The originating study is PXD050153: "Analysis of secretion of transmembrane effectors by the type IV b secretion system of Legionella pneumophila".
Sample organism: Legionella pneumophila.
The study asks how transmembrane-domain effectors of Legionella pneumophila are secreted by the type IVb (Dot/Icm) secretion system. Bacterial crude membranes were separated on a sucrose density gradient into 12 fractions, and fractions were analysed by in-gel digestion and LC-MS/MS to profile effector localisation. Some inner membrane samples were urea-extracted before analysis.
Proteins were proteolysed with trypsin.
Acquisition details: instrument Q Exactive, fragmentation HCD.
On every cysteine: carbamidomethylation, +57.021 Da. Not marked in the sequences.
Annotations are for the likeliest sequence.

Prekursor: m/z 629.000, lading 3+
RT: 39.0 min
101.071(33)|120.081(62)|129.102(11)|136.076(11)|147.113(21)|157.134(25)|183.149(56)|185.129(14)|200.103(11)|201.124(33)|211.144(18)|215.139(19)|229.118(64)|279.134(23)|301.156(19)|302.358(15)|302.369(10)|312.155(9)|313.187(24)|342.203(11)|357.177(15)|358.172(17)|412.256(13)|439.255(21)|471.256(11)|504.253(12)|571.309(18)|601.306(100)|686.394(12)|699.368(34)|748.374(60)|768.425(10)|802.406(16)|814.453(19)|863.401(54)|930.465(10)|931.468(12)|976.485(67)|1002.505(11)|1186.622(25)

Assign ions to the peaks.
101.071 = immonium Q; 120.081 = immonium F; 183.149 = int(PI-CO); 200.103 = int(AQ); 201.124 = a2+; 211.144 = int(PI); 215.139 = int(IT); 229.118 = b2+; 301.156 = y6++; 342.203 = b3+; 358.172 = int(TGAQ); 439.255 = int(PILD); 504.253 = y5+; 571.309 = b6+; 601.306 = y6+; 699.368 = b7+; 748.374 = y7+; 863.401 = y8+; 976.485 = y9+; 1186.622 = y11+

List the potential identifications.
VEITGAQPILDFPNTGGR (very high)
Likely interfering peptide: ALQVLQDLAQDNQNAIK, charge 3, m/z 628.01; its peaks: 147.113 = y1+; 185.129 = b2+; 313.187 = b3+; 412.256 = b4+; 768.425 = b7+; 802.406 = y7+; 930.465 = y8+